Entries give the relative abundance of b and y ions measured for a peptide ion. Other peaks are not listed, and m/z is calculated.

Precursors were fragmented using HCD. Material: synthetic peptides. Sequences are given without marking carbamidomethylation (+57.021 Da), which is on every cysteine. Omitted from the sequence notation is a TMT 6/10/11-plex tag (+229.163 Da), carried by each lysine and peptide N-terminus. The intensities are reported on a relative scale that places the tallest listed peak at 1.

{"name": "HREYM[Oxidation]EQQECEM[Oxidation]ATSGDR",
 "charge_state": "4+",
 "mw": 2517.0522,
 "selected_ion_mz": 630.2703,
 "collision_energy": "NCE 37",
 "productMz": [175.119, 290.146, 326.690, 347.167, 364.510, 367.229, 377.163, 407.196, 408.222, 434.199, 449.882, 481.739, 492.896, 535.247, 546.261, 606.284, 610.290, 674.319, 738.841, 753.320, 818.856, 882.362, 883.377, 1042.393, 1219.573],
 "ab": [0.440, 0.030, 0.030, 0.270, 0.040, 0.020, 0.020, 0.140, 0.060, 0.710, 0.050, 0.180, 0.080, 0.970, 0.370, 0.970, 0.840, 0.930, 1.000, 0.230, 0.240, 0.100, 0.350, 0.040, 0.030],
 "ion": ["y1", "y2", "b3++", "y3", "b6+++", "b1", "y7++", "b7+++", "b4++", "y4", "b8+++", "b5++", "b9+++", "y5", "b6++", "y6", "b7++", "b8++", "b9++", "y7", "b10++", "y8", "b11++", "y9", "b7"]}

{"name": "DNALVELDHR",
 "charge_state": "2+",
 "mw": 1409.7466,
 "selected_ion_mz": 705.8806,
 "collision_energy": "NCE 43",
 "productMz": [175.119, 312.178, 345.197, 427.205, 459.240, 530.277, 540.289, 643.361, 669.331, 742.430, 768.400, 871.472, 1066.564, 1099.583],
 "ab": [0.470, 1.000, 0.190, 0.010, 0.170, 0.290, 0.020, 0.240, 0.010, 0.090, 0.010, 0.080, 0.020, 0.030],
 "ion": ["y1", "y2", "b1", "y3", "b2", "b3", "y4", "b4", "y5", "b5", "y6", "b6", "y9", "b8"]}

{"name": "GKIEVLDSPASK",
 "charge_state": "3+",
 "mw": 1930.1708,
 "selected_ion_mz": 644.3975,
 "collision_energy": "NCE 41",
 "productMz": [287.192, 316.202, 322.728, 376.276, 379.270, 443.792, 463.308, 493.326, 534.345, 549.868, 607.381, 631.398, 650.897, 699.424, 718.430, 734.942, 757.534, 778.458, 833.457, 886.576, 946.541, 985.645, 1045.609, 1098.729, 1174.652, 1213.756, 1287.736, 1300.788],
 "ab": [0.030, 0.070, 0.090, 0.200, 0.080, 1.000, 0.360, 0.290, 0.270, 0.140, 0.740, 0.450, 0.130, 0.030, 0.390, 0.020, 0.040, 0.010, 0.150, 0.150, 0.080, 0.060, 0.040, 0.030, 0.030, 0.110, 0.010, 0.020],
 "ion": ["b1", "y4++", "b2++", "y1", "b3++", "b4++", "y2", "b5++", "y3", "b6++", "b7++", "y4", "b8++", "b9++", "y5", "b10++", "b3", "b11++", "y6", "b4", "y7", "b5", "y8", "b6", "y9", "b7", "y10", "b8"]}

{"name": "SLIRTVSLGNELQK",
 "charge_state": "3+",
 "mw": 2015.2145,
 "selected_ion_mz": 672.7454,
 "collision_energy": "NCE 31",
 "productMz": [252.671, 309.213, 376.276, 493.813, 504.334, 543.370, 550.355, 578.866, 617.418, 635.888, 700.409, 746.461, 756.951, 793.975, 820.980, 850.517, 860.504, 917.525, 1030.609, 1099.704, 1117.641, 1399.811],
 "ab": [0.075, 0.075, 0.425, 0.100, 0.700, 0.075, 0.075, 0.125, 0.550, 0.250, 1.000, 0.225, 0.650, 0.100, 0.400, 0.125, 0.150, 0.375, 0.100, 0.100, 0.125, 0.150],
 "ion": ["y2++", "y3++", "y1", "b7++", "y2", "b3", "b8++", "b9++", "y3", "b10++", "b11++", "y4", "b12++", "y12++", "b13++", "y13++", "y5", "y6", "y7", "b8", "y8", "b11"]}